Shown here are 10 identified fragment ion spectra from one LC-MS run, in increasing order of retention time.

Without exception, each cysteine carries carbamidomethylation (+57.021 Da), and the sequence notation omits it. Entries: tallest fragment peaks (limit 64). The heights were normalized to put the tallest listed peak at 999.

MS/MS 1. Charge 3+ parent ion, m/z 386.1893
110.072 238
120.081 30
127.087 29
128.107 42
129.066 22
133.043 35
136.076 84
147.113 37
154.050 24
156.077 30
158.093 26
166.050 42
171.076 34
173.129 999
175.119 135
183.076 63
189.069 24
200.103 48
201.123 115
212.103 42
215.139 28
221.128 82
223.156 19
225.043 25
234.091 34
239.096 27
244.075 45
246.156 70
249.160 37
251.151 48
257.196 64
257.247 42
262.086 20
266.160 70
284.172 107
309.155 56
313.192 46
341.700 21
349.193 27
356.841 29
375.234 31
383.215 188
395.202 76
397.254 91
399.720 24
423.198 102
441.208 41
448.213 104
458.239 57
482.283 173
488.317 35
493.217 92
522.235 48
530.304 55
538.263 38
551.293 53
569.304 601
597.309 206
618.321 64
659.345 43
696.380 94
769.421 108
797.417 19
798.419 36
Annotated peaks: 110.072 imm H, 597.309 y5, 383.215 y3, 482.283 y4, 175.119 y1, 423.198 internal DVHA, 696.380 y6, 246.156 y2, 183.076 b2-NH3, 200.103 b2, 133.043 imm C(cam), 158.093 y1-NH3
Peptide call: AQCTVDVHAR [99%]

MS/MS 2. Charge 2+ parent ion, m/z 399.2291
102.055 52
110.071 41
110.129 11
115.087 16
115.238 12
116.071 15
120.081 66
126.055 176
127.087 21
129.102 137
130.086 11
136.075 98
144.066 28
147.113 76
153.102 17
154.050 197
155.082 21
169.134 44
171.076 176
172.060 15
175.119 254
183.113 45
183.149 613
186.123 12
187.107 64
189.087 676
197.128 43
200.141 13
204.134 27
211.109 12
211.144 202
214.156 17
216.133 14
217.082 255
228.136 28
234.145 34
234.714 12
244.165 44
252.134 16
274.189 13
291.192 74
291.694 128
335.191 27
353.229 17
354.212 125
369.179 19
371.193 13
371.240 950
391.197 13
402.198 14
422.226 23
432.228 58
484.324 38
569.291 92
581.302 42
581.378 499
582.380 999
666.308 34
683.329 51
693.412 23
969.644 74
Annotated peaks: 371.240 y3, 189.087 a2, 183.149 internal PI-CO, 581.378 y5, 217.082 b2, 175.119 y1, 211.144 internal PI, 354.212 y3-NH3, 291.192 y5++, 102.055 imm E, 169.134 internal PV-CO, 197.128 internal PV, 484.324 y4, 353.229 y3-H2O, 274.189 y2
Peptide call: SEPIPVR [99%]

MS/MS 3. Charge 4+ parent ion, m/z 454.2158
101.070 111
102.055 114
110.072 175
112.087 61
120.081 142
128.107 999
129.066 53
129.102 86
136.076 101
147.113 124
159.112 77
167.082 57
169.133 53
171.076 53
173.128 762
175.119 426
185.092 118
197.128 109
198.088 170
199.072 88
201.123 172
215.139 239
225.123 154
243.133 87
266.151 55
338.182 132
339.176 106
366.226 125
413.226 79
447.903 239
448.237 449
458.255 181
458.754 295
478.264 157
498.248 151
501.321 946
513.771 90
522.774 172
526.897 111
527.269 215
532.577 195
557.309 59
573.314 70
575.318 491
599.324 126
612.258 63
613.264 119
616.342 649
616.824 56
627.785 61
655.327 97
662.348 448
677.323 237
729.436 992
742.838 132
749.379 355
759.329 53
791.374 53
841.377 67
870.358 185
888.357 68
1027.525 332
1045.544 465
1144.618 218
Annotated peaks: 173.128 a2, 175.119 y1, 677.323 y11++, 527.269 y4, 110.072 imm H, 201.123 b2, 742.838 y12++, 102.055 imm E, 101.070 imm Q, 655.327 y5, 413.226 y3, 841.377 y7, 112.087 imm R-NH3, 627.785 y10++
Peptide call: SIEMVRPCDAQNHTR [99%]

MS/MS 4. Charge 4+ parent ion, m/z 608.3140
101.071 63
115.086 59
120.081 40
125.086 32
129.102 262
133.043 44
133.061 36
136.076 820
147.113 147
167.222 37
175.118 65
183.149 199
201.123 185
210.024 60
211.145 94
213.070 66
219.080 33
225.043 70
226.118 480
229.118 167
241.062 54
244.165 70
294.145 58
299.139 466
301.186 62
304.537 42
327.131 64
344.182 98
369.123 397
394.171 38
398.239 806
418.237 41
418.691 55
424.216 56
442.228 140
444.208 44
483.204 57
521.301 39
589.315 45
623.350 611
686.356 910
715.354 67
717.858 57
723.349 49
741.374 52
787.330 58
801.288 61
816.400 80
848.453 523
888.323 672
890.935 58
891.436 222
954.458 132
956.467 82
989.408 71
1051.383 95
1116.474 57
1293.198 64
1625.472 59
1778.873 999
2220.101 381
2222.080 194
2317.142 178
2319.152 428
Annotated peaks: 1778.873 y17, 686.356 y7, 2220.101 y21, 183.149 a2, 2317.142 y22, 442.228 internal PSKE, 954.458 y18++, 211.145 b2, 175.118 y1, 101.071 imm Q, 741.374 y14++, 418.237 y4
Peptide call: LPPSKEPAERPPDQTTPGNAATR [90%]

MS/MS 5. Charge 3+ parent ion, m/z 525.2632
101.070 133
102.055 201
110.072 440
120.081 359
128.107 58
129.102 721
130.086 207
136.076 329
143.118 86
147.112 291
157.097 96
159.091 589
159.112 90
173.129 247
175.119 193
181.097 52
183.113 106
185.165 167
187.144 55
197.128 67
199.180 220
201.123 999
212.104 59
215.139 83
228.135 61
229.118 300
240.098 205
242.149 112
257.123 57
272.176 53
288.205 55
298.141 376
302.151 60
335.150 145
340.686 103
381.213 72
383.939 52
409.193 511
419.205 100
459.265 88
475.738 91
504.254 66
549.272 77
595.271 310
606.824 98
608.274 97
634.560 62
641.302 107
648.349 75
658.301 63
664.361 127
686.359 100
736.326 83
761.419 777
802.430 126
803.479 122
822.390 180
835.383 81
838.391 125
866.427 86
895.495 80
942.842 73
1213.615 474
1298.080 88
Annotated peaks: 129.102 y1-H2O, 159.091 imm W, 409.193 b3, 110.072 imm H, 298.141 b4++, 595.271 b4, 147.112 y1, 130.086 y1-NH3, 102.055 imm E, 101.070 imm Q, 802.430 y7-CH4SO, 419.205 b6++, 475.738 b7++, 866.427 y7, 549.272 b8++
Peptide call: DRHWIELM[Oxidation]QTTK [99%]

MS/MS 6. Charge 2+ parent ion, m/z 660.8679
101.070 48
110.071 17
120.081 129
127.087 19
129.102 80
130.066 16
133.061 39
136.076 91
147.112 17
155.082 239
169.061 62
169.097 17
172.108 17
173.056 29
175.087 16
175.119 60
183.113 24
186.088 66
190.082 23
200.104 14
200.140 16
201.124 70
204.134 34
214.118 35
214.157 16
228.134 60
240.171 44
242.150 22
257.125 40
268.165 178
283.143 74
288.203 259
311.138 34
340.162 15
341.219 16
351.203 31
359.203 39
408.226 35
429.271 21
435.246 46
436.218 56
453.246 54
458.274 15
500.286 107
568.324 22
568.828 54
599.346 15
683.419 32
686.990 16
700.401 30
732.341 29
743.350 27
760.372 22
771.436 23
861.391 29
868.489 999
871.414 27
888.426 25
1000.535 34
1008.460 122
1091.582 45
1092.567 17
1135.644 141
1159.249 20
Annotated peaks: 868.489 y8, 288.203 y2, 155.082 internal PG, 268.165 internal PGL, 1135.644 y11, 500.286 y4, 283.143 b3, 201.124 internal TV, 186.088 b2, 169.061 b2-NH3, 175.119 y1, 436.218 b5-NH3, 453.246 b5, 101.070 imm Q, 700.401 y6, 183.113 internal TV-H2O, 771.436 y7, 568.324 y11++, 127.087 internal PG-CO, 169.097 internal PA, 340.162 b4, 599.346 y5
Peptide call: GQPGLPATVPDIR [99%]

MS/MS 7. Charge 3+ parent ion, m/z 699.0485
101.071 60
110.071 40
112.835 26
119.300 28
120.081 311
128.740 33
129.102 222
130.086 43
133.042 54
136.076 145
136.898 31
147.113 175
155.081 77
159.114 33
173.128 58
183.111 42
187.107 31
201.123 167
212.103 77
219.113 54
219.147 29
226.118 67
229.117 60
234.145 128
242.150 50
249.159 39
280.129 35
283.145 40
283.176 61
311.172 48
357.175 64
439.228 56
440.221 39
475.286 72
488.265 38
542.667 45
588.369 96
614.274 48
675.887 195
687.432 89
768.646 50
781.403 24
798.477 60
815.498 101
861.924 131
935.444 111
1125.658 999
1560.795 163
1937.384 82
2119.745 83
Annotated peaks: 1125.658 y11, 129.102 y1-H2O, 675.887 y14++, 147.113 y1, 201.123 internal SI, 234.145 y2, 815.498 y7, 588.369 y5, 687.432 y6, 155.081 internal PG, 212.103 internal PGG, 475.286 y4, 226.118 internal GAP, 357.175 b4-H2O, 101.071 imm Q, 798.477 y7-NH3, 173.128 internal SI-CO, 439.228 internal PGGVQ, 242.150 internal IQ, 311.172 internal PGGV, 130.086 y1-NH3, 183.111 internal SI-H2O, 488.265 b5, 159.114 internal SV-CO, 187.107 internal SV
Peptide call: TSVSIEGAPGAPGGVQVIQISK [85%]; alternatively TVSSIEGAPGAPGGVQVIQISK [5%]

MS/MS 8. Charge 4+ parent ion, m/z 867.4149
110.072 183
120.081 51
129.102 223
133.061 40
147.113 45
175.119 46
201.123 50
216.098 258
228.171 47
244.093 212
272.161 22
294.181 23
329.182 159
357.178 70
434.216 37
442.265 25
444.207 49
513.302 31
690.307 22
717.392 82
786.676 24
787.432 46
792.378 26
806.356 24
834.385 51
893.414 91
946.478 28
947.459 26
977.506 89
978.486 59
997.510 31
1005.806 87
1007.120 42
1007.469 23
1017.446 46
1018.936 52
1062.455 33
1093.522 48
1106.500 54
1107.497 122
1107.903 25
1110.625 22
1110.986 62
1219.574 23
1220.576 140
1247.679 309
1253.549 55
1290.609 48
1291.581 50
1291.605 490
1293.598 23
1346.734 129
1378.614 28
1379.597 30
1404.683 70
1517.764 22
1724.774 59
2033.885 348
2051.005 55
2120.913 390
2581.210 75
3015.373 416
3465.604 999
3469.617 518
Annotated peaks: 3015.373 y27, 2120.913 y19, 2033.885 y18, 1247.679 b11, 110.072 imm H, 1346.734 b12, 893.414 y8, 1005.806 y27+++, 717.392 b13++, 1724.774 y15, 2051.005 b19, 1253.549 y11, 120.081 imm F, 1093.522 y10, 175.119 y1, 1017.446 y18++, 434.216 y3, 997.510 b18++, 272.161 internal LGT, 1110.625 b10
Peptide call: [Gln->pyro-Glu]-QIVKPDVSFIHVSPPDNHGYCSLGTSVDCVR [90%]
Likely interfering peptide: SQIIALCLADEEELK/2 at m/z 866.44, with 147.113 y1, 216.098 b2, 329.182 b3, 442.265 b4, 513.302 b5, 946.478 y8, 1106.500 y9

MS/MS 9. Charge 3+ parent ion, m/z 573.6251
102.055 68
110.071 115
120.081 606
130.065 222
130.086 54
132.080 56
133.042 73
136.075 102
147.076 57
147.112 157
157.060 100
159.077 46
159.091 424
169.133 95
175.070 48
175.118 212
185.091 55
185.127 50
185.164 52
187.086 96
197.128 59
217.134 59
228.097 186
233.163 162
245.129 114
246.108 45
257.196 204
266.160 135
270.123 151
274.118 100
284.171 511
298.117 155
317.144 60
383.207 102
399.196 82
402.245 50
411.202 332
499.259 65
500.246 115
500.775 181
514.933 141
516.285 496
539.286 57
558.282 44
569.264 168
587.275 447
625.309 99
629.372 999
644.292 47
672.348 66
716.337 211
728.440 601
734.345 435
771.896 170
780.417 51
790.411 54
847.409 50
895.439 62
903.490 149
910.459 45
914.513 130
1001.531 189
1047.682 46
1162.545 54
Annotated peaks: 629.372 y5, 728.440 y6, 516.285 y4, 159.091 imm W, 175.118 y1, 228.097 b3-H2O, 914.513 y7, 157.060 b2-H2O, 133.042 imm C(cam), 499.259 y4-NH3, 317.144 b4, 147.076 a2, 402.245 y3, 175.070 b2, 246.108 b3, 558.282 b7
Peptide call: SSAAAGLCSWVININR [99%]

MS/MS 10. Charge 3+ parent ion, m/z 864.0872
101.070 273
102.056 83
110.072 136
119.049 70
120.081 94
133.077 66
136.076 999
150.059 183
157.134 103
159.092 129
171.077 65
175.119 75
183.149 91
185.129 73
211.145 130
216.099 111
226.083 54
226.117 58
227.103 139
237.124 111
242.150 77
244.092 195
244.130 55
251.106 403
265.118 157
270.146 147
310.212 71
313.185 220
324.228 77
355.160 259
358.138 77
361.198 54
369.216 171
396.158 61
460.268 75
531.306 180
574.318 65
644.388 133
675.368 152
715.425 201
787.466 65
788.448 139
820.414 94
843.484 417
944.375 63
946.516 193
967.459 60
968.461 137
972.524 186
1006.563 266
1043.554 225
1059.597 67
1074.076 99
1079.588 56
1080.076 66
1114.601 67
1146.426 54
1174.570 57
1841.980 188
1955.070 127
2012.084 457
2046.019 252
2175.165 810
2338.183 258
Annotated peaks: 136.076 imm Y, 101.070 imm Q, 244.092 b2, 946.516 y9, 675.368 y6, 788.448 y7, 110.072 imm H, 159.092 imm W, 216.099 a2, 820.414 y14++, 102.056 imm E, 358.138 b3, 1059.597 y10, 574.318 y5, 226.083 b2-H2O
Peptide call: NENWMYIHWQELSAITGQEIK [90%]
Likely interfering peptide: ALQLQGMYEVHVDSMDYPEQAAEGAALAVWR/4 at m/z 862.90, with 175.119 y1, 185.129 b2, 313.185 b3, 361.198 y2, 460.268 y3, 531.306 y4, 644.388 y5, 715.425 y6, 843.484 y8, 972.524 y9, 1043.554 y10, 1114.601 y11

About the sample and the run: Source species: Drosophila melanogaster. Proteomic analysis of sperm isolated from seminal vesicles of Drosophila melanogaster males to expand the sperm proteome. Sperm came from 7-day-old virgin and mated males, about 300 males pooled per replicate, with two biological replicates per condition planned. Sperm in LDS buffer with reducing agent, 1D SDS-PAGE, in-gel trypsin digestion; nano C18 EASY-spray column, 120 min acetonitrile gradient; Q Exactive, data-dependent Top 20 MS/MS. Experimental condition: strain: w1118; material: sperm from seminal vesicles; time: 7 days old; medium: cornmeal medium. Cleavage enzyme: trypsin. Acquired on Q Exactive.